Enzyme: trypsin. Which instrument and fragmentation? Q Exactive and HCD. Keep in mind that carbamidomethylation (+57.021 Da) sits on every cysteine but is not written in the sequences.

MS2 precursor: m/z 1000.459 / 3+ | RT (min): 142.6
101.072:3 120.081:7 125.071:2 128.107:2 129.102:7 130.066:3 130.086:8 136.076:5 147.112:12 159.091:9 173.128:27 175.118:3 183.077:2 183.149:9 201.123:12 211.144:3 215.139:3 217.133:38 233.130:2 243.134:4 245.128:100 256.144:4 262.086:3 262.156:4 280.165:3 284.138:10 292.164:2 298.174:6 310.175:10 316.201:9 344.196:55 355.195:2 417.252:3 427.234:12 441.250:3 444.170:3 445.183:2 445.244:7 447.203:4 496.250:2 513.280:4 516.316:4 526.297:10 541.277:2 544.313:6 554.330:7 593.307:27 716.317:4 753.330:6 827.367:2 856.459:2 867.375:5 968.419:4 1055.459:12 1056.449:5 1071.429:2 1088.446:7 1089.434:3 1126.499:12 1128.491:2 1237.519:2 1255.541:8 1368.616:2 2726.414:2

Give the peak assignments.
y1 = 147.112 | y2 = 310.175 | y3 = 496.250 | y4 = 593.307 | y5 = 753.330 | y6 = 867.375 | y7 = 968.419 | y8 = 1055.459 | y9 = 1126.499 | y10 = 1255.541 | y11 = 1368.616 | b2 = 201.123 | b3 = 298.174 | b4 = 445.244 | b5 = 544.313 | y1-H2O = 129.102 | y1-NH3 = 130.086 | y2-H2O = 292.164 | y10-H2O = 1237.519 | y18-NH3++ = 1071.429 | b3-H2O = 280.165 | b4-H2O = 427.234 | b5-H2O = 526.297 | a2 = 173.128 | a5 = 516.316 | int VPF = 344.196 | int PISG = 355.195 | int PFVP = 441.250 | int CPW = 444.170 | int SGWN = 445.183 | int PWY = 447.203 | int PISGW = 541.277 | int PFVPI = 554.330 | immonium F = 120.081 | immonium Y = 136.076 | immonium W = 159.091

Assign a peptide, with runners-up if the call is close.
  TVPFVPISGWNGDNM[Oxidation]IEASTNCPWYK, 99%